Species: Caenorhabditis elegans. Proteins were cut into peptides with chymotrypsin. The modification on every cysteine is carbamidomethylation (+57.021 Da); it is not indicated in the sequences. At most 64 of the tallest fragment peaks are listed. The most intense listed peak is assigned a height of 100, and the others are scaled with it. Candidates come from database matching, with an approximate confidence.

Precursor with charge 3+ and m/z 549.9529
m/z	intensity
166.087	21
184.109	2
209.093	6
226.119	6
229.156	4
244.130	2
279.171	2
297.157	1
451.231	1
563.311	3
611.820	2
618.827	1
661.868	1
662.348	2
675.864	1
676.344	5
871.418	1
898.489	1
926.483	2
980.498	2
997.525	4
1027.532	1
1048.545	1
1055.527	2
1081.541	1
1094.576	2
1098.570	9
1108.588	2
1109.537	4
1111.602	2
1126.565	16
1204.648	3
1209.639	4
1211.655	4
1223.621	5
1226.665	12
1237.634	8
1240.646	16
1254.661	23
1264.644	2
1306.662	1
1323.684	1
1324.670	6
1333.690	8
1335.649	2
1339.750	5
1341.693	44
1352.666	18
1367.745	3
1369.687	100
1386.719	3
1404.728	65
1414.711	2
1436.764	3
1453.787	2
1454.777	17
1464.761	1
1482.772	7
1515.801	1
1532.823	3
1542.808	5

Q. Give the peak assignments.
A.
ion	m/z
y1	166.087
y2	279.171
y8	1048.545
y9	1204.648
y10	1333.690
y11	1404.728
y12	1532.823
b2	244.130
b9	1111.602
b10	1240.646
b11	1369.687
b12	1482.772
y11-18	1386.719
y12-17	1515.801
b2-18	226.119
b3-18	297.157
b9-17	1094.576
b10-17	1223.621
b10-18^2+	611.820
b11-17	1352.666
b11-18^2+	676.344
b12-18	1464.761
a11	1341.693
a12	1454.777

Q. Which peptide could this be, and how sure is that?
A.
1. DKAERIQRNEEIF, probability 99%

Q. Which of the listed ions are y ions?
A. y1, y2, y8, y9, y10, y11 and y12.

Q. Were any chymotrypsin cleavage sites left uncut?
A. Missed cleavages: none.